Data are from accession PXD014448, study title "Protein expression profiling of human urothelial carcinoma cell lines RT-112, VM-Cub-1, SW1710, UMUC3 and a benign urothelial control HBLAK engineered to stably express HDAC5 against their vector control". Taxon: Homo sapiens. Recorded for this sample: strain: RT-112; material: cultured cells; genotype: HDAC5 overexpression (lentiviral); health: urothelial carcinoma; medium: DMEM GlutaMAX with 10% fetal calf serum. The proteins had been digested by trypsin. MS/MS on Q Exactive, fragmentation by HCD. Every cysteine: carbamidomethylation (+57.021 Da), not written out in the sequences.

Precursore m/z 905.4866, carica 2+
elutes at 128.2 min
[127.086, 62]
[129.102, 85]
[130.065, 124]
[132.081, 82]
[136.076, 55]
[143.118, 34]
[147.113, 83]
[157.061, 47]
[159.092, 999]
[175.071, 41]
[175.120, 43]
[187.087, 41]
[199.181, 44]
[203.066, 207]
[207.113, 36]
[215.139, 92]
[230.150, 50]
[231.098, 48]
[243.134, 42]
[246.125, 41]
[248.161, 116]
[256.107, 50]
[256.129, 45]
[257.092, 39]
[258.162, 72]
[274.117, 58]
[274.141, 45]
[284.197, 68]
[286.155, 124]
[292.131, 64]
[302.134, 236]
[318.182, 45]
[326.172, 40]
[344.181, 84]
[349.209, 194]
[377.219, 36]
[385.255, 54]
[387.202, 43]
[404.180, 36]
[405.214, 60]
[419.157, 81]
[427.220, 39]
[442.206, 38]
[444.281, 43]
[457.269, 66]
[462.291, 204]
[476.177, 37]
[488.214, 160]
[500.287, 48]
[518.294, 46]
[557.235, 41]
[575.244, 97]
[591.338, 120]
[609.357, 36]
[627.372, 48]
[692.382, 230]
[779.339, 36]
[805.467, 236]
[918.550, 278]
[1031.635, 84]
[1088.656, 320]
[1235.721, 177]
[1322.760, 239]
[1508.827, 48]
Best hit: SDVWSFGILLTELTTK (99%)
Chemical formula: C84H132N18O26
Monoisotopic mass: 1808.9560 Da
Precursor error: +1.5 ppm
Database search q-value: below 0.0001
Source protein: Proto-oncogene tyrosine-protein kinase Src (SRC, P12931)
Explained peaks:
159.092	immonium W
1088.656	y10
918.550	y8
1322.760	y12
805.467	y7
302.134	b3
692.382	y6
203.066	b2
462.291	y4
349.209	y3
1235.721	y11
488.214	b4
286.155	int. VW
591.338	y5
248.161	y2
575.244	b5
215.139	int. LT
129.102	y1-H2O
344.181	int. LTE
1031.635	y9
147.113	y1
258.162	int. VW-CO
284.197	int. GIL
292.131	int. SFG
405.214	int. SFGI
274.117	int. WS
230.150	y2-H2O
256.107	int. WS-H2O
1508.827	y13
231.098	int. TE
318.182	int. FGI
274.141	a3
444.281	y4-H2O
243.134	int. EL
557.235	b5-H2O
175.071	a2
246.125	int. WS-CO
326.172	int. LTE-H2O
609.357	y11-H2O++
779.339	b7